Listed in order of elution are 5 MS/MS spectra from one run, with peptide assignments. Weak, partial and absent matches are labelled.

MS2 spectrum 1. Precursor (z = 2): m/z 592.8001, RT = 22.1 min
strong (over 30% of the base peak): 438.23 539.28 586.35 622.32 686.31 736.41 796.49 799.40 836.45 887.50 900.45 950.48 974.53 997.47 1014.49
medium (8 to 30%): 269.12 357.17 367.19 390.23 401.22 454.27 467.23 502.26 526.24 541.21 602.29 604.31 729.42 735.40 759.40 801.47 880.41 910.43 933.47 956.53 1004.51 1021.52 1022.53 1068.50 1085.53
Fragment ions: 367.19 [y3+] | 438.23 [y4+] | 539.28 [y5+] | 622.32 [y6-CH4SO+] | 686.31 [y6+] | 735.40 [y7-CH4SO+] | 799.40 [y7+] | 836.45 [y8-CH4SO+] | 900.45 [y8+] | 997.47 [y9-NH3+] | 1014.49 [y9+] | 1021.52 [y10-CH4SO+] | 1068.50 [y10-NH3+] | 1085.53 [y10+]
Best candidate: VANTLM[Oxidation]TAGYK
Confidence: very strong, 99%

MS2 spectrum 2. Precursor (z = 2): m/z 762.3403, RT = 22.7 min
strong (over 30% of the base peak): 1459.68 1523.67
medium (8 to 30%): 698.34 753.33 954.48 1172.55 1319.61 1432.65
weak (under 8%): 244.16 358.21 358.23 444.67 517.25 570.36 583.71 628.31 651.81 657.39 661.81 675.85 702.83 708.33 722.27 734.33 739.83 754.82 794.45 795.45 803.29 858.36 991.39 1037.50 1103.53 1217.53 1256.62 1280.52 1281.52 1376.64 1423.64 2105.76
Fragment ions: 244.16 [y2+] | 358.21 [y3+] | 570.36 [y5+] | 657.39 [y6+] | 794.45 [y7+] | 803.29 [b7-CH4SO+] | 954.48 [y8+] | 1172.55 [y10+] | 1280.52 [b11+] | 1281.52 [b11+ isotope] | 1319.61 [y11+] | 1523.67 [prec+]
Best candidate: GM[Oxidation]FAM[Oxidation]C[Carbamidomethyl]HSVINPK
Confidence: very strong, 99%

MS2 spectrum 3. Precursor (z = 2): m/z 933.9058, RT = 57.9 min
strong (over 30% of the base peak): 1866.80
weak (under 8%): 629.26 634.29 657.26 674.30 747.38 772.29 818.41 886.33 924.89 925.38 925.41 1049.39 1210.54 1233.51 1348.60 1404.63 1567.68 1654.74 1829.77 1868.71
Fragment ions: 634.29 [y5+] | 657.26 [b6+] | 674.30 [y11++] | 747.38 [y6+] | 772.29 [b7+] | 818.41 [y7+] | 886.33 [b8+] | 924.89 [prec-H2O++] | 925.38 [prec-NH3++] | 1049.39 [b9+] | 1210.54 [y10+] | 1233.51 [b11+] | 1404.63 [y12+] | 1567.68 [y13+] | 1654.74 [y14+] | 1866.80 [prec+]
Best candidate: [Gln->pyro-Glu]-QTSYGHDNYALSWDAR
Confidence: very strong, 99%

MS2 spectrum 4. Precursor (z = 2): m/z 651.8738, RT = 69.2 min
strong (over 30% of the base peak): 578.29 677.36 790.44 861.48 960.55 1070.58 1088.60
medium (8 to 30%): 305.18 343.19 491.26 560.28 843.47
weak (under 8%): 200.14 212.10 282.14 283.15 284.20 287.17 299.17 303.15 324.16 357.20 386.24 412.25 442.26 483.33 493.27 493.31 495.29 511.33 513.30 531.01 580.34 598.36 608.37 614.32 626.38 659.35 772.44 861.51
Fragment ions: 287.17 [y3-H2O+] | 299.17 [internal QVA] | 305.18 [y3+] | 343.19 [b3+] | 442.26 [b4+] | 491.26 [y4+] | 495.29 [b5-H2O+] | 513.30 [b5+] | 560.28 [y5-H2O+] | 578.29 [y5+] | 608.37 [b6-H2O+] | 626.38 [b6+] | 659.35 [y6-H2O+] | 677.36 [y6+] | 790.44 [y7+] | 843.47 [y8-H2O+] | 861.48 [y8+] | 960.55 [y9+] | 1088.60 [y10+]
Best candidate: TIQVALVSWGTK
Confidence: very strong, 99%

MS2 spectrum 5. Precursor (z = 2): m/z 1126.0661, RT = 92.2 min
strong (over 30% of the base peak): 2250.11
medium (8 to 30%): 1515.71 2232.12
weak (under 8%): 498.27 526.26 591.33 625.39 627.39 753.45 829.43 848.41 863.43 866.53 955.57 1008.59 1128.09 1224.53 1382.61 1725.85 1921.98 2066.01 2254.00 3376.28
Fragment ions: 526.26 [b5+] | 829.43 [y6+] | 863.43 [y14++] | 1515.71 [y12+] | 1725.85 [y14+] | 1921.98 [y16+]
Best candidate: [Gln->pyro-Glu]-QAFPVPLPPGC[Carbamidomethyl]FQEFQHLR
Confidence: weak, 60%

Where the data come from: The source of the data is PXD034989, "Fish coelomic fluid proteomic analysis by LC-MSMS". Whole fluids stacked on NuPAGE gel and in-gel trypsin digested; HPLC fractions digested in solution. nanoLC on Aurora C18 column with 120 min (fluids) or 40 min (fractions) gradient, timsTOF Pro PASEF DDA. Protein digestion was performed with trypsin. Recorded on timsTOF Pro.